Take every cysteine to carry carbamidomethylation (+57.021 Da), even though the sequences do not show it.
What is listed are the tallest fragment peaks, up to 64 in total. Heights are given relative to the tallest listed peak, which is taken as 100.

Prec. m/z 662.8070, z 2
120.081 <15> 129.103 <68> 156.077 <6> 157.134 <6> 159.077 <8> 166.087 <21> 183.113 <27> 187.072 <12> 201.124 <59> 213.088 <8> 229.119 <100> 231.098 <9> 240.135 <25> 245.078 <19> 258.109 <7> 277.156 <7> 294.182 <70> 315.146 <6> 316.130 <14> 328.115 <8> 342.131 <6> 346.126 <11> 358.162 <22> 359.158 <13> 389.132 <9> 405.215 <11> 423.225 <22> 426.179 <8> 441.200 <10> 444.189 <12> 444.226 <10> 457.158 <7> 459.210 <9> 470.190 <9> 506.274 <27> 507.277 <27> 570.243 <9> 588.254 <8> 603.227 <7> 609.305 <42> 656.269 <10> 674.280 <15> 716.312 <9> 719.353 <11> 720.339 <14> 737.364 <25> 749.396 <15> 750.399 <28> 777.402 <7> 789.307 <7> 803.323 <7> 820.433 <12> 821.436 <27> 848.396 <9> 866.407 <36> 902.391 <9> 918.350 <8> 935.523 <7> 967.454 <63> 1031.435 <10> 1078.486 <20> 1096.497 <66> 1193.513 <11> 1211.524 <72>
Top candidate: LDETEQWEKF
P(correct): 0.99
Monoisotopic mass: 1323.5983 Da; Mass error: +0.9 ppm; Explained intensity: 69%; Backbone bonds with an ion: 9 of 9; Protein match: Complement C3 (C3, P01024); Organism: Homo sapiens; Order not shown by the fragments: none
Peak identities:
* 229.119 = b2
* 1211.524 = y9
* 294.182 = y2
* 1096.497 = y8
* 967.454 = y7
* 201.124 = a2
* 609.305 = y4
* 866.407 = y6
* 737.364 = y5
* 423.225 = y3
* 358.162 = b3
* 166.087 = y1
* 1078.486 = y8-H2O
* 245.078 = internal DE
* 120.081 = imm. F
* 316.130 = internal WE
* 720.339 = y5-NH3
* 359.158 = internal TEQ
* 444.189 = internal EQW
* 719.353 = y5-H2O
* 405.215 = y3-H2O
* 346.126 = internal DET
* 1193.513 = y9-H2O
* 1031.435 = b8
* 444.226 = internal WEK
* 441.200 = b4-H2O
* 459.210 = b4
* 231.098 = internal ET
* 570.243 = b5-H2O
* 902.391 = b7
* 848.396 = y6-H2O
* 716.312 = b6
* 213.088 = internal ET-H2O
* 588.254 = b5
* 426.179 = internal EQW-H2O
* 328.115 = internal DET-H2O
* 258.109 = internal EQ
* 277.156 = y2-NH3
* 315.146 = internal QW

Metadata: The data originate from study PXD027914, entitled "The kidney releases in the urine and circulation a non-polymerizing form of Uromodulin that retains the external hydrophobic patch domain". Species: Homo sapiens. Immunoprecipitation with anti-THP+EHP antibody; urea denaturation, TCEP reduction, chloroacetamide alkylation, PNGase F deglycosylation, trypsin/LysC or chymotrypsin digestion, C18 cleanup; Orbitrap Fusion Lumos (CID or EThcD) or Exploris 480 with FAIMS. Recorded for this sample: method: Orbitrap Fusion Lumos, chymotrypsin digest, EThcD. The proteins had been digested by chymotrypsin. Fragmentation = HCD.